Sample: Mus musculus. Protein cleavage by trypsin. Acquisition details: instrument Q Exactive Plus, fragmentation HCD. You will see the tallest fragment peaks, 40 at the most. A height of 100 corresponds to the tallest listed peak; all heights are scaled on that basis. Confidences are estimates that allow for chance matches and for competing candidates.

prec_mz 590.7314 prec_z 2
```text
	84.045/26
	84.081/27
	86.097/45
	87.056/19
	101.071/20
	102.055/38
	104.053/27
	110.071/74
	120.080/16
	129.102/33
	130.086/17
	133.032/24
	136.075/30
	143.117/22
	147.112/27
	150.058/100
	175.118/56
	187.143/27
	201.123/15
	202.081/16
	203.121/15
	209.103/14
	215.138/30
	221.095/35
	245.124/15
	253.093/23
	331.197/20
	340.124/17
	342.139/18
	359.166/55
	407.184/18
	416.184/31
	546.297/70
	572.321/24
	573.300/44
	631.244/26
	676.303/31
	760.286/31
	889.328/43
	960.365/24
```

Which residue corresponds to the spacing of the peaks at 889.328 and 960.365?
Between the peaks lies a gap of 71.037, matching alanine (A), for which the residue mass is 71.037.

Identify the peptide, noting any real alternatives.
DHSYQEEAAM (confident)

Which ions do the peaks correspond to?
84.045 immonium E-H2O | 101.071 immonium Q | 102.055 immonium E | 104.053 immonium M | 110.071 immonium H | 136.075 immonium Y | 150.058 y1 | 221.095 y2 | 253.093 b2 | 340.124 b3 | 631.244 b5 | 760.286 b6 | 889.328 b7 | 960.365 b8

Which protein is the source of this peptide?
Myelin-oligodendrocyte glycoprotein (Mog, Q61885), residues 130 to 139.

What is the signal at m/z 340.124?
mz=340.124; ion=b3; description=the first 3 residues (DHS), charge 1+

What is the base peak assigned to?
That peak, m/z 150.058, is y1: the last residue (M), charge 1+.

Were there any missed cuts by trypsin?
Missed cleavages: none.